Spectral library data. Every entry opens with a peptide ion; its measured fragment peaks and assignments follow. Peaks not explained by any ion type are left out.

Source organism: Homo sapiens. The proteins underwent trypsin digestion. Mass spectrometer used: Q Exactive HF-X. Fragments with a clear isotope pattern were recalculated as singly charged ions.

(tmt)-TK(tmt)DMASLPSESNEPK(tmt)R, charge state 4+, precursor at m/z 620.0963
102.055	7	Imm-E
158.093	5	y1-NH3
175.119	30	y1
185.092	6	int PS
230.171	100	cleaved tag
331.219	5	b1
612.405	13	y3-NH3
629.431	20	y3
803.504	41	b3
934.546	12	b4
959.550	11	y6
977.588	8	a5
1005.584	18	b5
1064.619	16	a6
1074.604	16	b6-H2O
1092.615	36	b6
1177.704	11	a7
1205.698	10	b7
1272.678	30	y9
Confidence: 0.99

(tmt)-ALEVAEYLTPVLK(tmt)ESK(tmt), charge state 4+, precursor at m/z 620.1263
102.055	10	Imm-E
136.076	57	Imm-Y
169.134	9	int PV-CO
197.129	6	int PV
201.088	6	int AE
215.140	4	int LT
230.171	24	cleaved tag
301.208	6	b1
376.277	9	y1
414.293	7	b2
463.309	9	y2
515.341	3	a3
543.336	33	b3
592.352	8	y3
642.404	33	b4
667.473	3	int PVLK(tmt)
713.442	34	b5
814.490	6	a6
842.485	61	b6
949.611	16	y4
977.554	3	a7
1005.549	17	b7
1062.696	32	y5
1161.765	14	y6
1258.817	100	y7
1359.866	27	y8
1454.940	3	y9-H2O
1472.950	7	y9
Confidence: 0.99

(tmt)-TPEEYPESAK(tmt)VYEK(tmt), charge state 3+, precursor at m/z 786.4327
136.076	12	Imm-Y
227.103	15	int PE
230.171	100	cleaved tag
303.224	29	a1
331.219	54	b1
356.146	17	int PEE
376.277	19	y1
505.320	7	y2
529.320	20	a3
668.384	16	y3
686.357	15	b4
767.452	11	y4
849.422	9	b5
1124.711	7	y5
1195.749	7	y6
1282.781	16	y7
1508.877	41	y9
1590.847	10	b10
1671.941	13	y10
1800.984	7	y11
Confidence: 0.99

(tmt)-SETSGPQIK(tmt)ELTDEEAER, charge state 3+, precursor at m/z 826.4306
158.093	2	y1-NH3
175.119	20	y1
230.171	20	cleaved tag
317.203	4	b1
375.200	8	y3
418.251	2	a2
446.246	6	b2
504.243	5	y4
547.294	4	b3
633.286	16	y5
634.327	4	b4
691.348	8	b5
748.313	2	y6
849.361	3	y7
916.460	6	b7
962.446	5	y8
1029.545	3	b8
1091.488	4	y9
1386.803	8	b9
1448.747	6	y10
1487.851	2	a10
1515.846	10	b10
1561.832	3	y11
1628.932	4	b11
1729.979	2	b12
1786.943	4	y13
1845.005	14	b13
1930.999	3	y15
1974.049	4	b14
2032.046	4	y16
2103.092	6	b15
2477.285	100	p
Confidence: 0.99

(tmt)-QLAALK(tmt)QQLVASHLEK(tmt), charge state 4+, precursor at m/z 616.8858
101.071	7	Imm-Q
110.072	98	Imm-H
197.104	7	int SH-CO
223.156	6	int HL-CO
225.099	11	int SH
230.171	55	cleaved tag
251.151	7	int HL
358.230	18	b1
376.277	39	y1
471.314	15	b2
487.308	6	y2-H2O
505.320	78	y2
542.351	5	b3
613.388	32	b4
755.463	32	y4
842.496	18	y5
913.534	14	y6
1083.735	56	b6
1183.797	6	a7
1211.792	42	b7
1311.855	19	a8
1339.850	100	b8
1424.939	15	a9
1452.934	86	b9
1524.011	7	a10
1552.004	47	b10
1623.041	37	b11
1682.080	7	a12
1692.061	19	b12-H2O
1710.072	26	b12
2464.530	9	p
Confidence: 0.99